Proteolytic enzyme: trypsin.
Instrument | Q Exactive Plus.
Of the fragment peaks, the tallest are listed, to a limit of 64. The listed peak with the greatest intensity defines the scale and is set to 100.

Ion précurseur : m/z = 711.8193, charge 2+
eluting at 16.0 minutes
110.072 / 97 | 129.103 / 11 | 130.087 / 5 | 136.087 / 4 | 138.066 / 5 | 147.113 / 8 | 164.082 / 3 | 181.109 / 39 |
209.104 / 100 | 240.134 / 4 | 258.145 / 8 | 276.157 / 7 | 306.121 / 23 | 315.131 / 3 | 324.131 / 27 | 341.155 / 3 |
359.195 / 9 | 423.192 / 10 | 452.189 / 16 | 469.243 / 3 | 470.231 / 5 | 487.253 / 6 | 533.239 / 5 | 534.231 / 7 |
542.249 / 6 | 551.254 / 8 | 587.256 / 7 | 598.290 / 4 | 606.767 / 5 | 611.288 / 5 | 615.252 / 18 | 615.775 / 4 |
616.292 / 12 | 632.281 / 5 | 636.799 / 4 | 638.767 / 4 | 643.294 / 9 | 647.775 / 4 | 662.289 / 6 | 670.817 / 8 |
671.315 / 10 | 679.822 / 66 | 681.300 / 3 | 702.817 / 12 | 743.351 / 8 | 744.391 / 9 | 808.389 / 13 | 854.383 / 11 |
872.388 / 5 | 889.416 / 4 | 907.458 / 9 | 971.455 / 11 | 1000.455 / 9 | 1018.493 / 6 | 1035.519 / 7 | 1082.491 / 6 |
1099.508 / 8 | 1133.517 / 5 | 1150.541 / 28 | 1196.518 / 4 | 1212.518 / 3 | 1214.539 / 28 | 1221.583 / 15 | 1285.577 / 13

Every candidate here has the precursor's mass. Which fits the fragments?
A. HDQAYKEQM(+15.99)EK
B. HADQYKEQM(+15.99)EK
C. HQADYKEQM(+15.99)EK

HADQYKEQM(+15.99)EK (B). Matching b and y ions: 14 for A, 18 for B and 14 for C.

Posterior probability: 99%
Peaks accounted for:
147.113,y1
276.157,y2
423.192,y3
551.254,y4
808.389,y6
971.455,y7
1099.508,y8
1214.539,y9
1285.577,y10
643.294,y10^2
209.104,b2
324.131,b3
452.189,b4
615.252,b5
743.351,b6
872.388,b7
1000.455,b8
638.767,b10^2
129.103,y1-18
130.087,y1-17
258.145,y2-18
359.195,y3-64
487.253,y4-64
533.239,y4-18
534.231,y4-17
616.292,y5-64
662.289,y5-18
744.391,y6-64
907.458,y7-64
1035.519,y8-64
1082.491,y8-17
1150.541,y9-64
1196.518,y9-18
1221.583,y10-64
306.121,b3-18
854.383,b7-18
181.109,a2
587.256,a5
679.822,parent-64^2
702.817,parent-18^2
315.131,int. ADQ
110.072,immonium H